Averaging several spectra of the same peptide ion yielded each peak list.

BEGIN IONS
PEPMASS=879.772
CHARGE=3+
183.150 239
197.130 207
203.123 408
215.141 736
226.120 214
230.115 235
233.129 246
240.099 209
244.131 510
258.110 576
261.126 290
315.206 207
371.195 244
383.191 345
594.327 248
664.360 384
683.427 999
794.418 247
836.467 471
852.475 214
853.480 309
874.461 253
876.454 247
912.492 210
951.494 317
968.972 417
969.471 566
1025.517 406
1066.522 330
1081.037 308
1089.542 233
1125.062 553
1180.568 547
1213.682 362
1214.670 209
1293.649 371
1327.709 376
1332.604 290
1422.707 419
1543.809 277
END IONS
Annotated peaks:
| m/z | ion |
|---|---|
| 836.467 | y7 |
| 951.494 | y8 +D |
| 1066.522 | y9 +D |
| 1180.568 | y10 +N |
| 1293.649 | y11 +L |
| 968.972 | y17++ |
| 1025.517 | y18++ +L |
| 1089.542 | y19++ +Q |
| 1125.062 | y20++ +A |
| 1081.037 | y19-NH3++ |
| 258.110 | b3-H2O |
| 371.195 | b4-H2O |
| 969.471 | y17++ isotope |
Sequence: SSTLAQLADEAKELNDDSTVNFLR
ID confidence: probable, 90%
Formula: C111H181N31O43 | Theoretical neutral mass: 2636.2930 Da | Explained intensity: 38% | Protein match: Bacterial non-heme ferritin-like protein (ftnB, P0A9A2) | Residues the ladder does not order: S1-L4, A8-E13, S18-R24

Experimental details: The biological material was derived from Escherichia coli. The experiment used HCD for fragmentation.